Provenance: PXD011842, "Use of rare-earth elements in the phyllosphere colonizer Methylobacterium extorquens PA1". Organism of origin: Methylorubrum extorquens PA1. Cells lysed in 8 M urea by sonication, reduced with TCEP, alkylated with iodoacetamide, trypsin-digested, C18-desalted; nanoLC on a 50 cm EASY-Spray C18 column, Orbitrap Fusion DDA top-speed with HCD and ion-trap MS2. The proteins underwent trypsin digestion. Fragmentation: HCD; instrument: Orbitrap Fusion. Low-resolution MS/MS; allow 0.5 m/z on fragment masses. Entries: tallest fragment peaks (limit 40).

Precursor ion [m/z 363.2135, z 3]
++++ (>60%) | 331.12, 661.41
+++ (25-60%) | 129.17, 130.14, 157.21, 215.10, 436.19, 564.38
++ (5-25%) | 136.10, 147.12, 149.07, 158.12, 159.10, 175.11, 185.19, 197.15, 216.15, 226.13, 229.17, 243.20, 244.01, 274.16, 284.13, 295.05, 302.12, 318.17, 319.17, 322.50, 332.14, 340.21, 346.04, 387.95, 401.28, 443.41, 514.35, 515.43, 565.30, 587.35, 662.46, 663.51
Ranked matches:
1) ALELPKNFR - 99%
Modified residues: none
Molecular formula: C50H82N14O13
Monoisotopic mass: 1086.6186 Da
Precursor mass error: +0.1 ppm
Protein match: Lipoprotein (KEC54_17305, A0A1P8QSJ1)
Protein's organism: Methylorubrum extorquens
Observed mass: 1086.619 Da
Peak identities:
175.11  y1
436.19  y3
564.38  y4
661.41  y5
331.12  y5²⁺
387.95  y6²⁺
185.19  b2
157.21  a2
565.30  y4 M+1
662.46  y5 M+1